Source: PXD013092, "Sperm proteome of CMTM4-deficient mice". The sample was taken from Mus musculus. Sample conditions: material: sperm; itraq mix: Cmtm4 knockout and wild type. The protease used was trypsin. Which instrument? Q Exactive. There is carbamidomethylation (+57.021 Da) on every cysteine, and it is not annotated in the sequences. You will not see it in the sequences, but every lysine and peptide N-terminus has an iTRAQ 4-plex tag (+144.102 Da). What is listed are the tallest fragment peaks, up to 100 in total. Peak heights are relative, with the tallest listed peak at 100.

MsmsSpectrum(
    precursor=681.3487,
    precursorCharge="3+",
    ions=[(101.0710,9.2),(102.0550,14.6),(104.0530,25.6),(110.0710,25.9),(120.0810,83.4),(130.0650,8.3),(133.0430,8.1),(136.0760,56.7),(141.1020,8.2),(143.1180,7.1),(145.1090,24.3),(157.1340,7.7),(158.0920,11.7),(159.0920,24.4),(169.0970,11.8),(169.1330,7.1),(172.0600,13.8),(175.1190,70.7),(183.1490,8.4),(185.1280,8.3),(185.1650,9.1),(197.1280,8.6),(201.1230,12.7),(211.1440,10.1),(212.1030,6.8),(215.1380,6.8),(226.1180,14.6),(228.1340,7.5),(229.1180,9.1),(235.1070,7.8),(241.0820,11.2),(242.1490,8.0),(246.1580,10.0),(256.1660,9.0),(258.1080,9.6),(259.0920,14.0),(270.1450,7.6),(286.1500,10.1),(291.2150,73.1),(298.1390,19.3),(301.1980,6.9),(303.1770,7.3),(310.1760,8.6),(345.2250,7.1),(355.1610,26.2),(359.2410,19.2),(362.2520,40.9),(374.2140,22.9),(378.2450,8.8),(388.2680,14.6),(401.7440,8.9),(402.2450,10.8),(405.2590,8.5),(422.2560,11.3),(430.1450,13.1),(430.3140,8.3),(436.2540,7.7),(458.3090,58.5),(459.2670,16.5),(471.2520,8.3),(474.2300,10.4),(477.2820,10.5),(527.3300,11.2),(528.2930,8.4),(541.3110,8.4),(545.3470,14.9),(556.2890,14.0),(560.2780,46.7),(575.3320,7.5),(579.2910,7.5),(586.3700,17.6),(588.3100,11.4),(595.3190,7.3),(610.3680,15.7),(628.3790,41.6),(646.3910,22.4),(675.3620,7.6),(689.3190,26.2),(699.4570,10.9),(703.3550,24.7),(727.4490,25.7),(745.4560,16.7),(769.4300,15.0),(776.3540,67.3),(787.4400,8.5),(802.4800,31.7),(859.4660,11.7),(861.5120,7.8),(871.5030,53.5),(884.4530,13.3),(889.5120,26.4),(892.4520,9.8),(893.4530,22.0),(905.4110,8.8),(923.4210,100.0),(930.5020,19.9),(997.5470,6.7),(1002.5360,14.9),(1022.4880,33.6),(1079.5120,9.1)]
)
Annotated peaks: 175.1190 is y1 +R | 303.1770 is y2 +Q | 374.2140 is y3 +A | 560.2780 is y5 +GE | 689.3190 is y6 +E | 776.3540 is y7 +S | 923.4210 is y8 +F | 1022.4880 is y9 +V | 246.1580 is b1 +T | 359.2410 is b2 +L | 458.3090 is b3 +V | 545.3470 is b4 +S | 646.3910 is b5 +T | 745.4560 is b6 +V | 802.4800 is b7 +G | 889.5120 is b8 +S | 158.0920 is y1-17 | 286.1500 is y2-17 | 905.4110 is y8-18 | 527.3300 is b4-18 | 628.3790 is b5-18 | 727.4490 is b6-18 | 871.5030 is b8-18 | 1002.5360 is b9-18 | 430.3140 is a3 | 861.5120 is a8 | 201.1230 is internal-TV | 235.1070 is internal-FS | 258.1080 is internal-GEA | 101.0710 is imm(Q) | 102.0550 is imm(E) | 104.0530 is imm(M) | 120.0810 is imm(F) | 145.1090 is cleaved tag
Best candidate: TLVSTVGSMVFSEGEAQR (confidence 0.99)
Modified residues: only the fixed ones
Molecular formula: C84[13C]3H144N23[15N]O30S
Error: -1.4 ppm
From protein: Ribosome-binding protein 1 (Rrbp1, Q99PL5)
Order taken from the database: G14-E15